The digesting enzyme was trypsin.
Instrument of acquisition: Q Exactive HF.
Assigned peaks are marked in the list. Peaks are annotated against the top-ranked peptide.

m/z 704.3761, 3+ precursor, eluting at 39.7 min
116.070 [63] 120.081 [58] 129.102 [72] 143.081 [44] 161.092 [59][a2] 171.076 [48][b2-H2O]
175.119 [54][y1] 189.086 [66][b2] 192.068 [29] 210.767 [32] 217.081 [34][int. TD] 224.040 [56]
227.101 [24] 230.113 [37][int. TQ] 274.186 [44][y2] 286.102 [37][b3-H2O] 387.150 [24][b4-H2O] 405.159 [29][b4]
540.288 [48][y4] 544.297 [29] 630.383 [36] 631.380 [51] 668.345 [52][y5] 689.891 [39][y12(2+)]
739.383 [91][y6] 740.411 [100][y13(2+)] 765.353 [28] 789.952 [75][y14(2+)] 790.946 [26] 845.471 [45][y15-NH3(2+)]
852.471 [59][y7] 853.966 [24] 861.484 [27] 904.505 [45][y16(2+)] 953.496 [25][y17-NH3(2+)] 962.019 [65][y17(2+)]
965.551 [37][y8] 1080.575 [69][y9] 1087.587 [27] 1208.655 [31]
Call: STDTQVTGLKDLLAQHEVR, 99%
Modified residues: none
Monoisotopic mass: 2110.1018 Da
Matched intensity: 64%
Backbone bonds with an ion: 14 of 18
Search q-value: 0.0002
Neutral mass: 2110.106 Da
Order taken from the database: S1-T2, G8-K10, H16-E17